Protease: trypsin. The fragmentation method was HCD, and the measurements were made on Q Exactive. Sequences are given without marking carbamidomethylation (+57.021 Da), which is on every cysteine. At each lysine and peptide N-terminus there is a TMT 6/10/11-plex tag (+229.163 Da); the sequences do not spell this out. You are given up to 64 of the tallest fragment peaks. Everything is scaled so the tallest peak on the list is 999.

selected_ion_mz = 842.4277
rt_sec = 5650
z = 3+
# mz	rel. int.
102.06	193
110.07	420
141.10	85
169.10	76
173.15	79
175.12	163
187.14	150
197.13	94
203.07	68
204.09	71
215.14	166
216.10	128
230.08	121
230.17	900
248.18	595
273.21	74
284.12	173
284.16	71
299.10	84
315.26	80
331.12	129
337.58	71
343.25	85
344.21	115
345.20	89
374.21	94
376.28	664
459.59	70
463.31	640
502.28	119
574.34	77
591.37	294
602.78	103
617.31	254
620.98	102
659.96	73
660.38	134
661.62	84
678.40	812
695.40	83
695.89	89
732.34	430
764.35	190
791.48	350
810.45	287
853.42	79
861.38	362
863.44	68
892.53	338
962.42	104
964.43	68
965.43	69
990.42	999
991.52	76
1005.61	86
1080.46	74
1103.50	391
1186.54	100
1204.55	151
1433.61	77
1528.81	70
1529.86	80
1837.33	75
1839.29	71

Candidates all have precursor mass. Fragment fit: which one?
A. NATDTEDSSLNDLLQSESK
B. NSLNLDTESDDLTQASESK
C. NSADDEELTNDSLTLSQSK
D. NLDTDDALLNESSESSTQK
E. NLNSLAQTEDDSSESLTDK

Best fit: C
Compare the matched b and y ions: 3 for A, 3 for B, 16 for C, 2 for D and 2 for E.

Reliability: confident
Ions assigned: 102.06 imm(E); 187.14 int(LT-CO); 197.13 int(LT-H2O); 203.07 int(DS); 215.14 int(LT); 216.10 int(TN); 230.08 int(ND); 230.17 intact tag; 331.12 int(TND); 344.21 b1; 376.28 y1; 463.31 y2; 502.28 b3; 574.34 y3-NH3; 591.37 y3; 617.31 b4; 678.40 y4; 732.34 b5; 791.48 y5; 861.38 b6; 892.53 y6; 962.42 a7; 990.42 b7; 1005.61 y7; 1103.50 b8; 1186.54 b9-H2O; 1204.55 b9; 1433.61 b11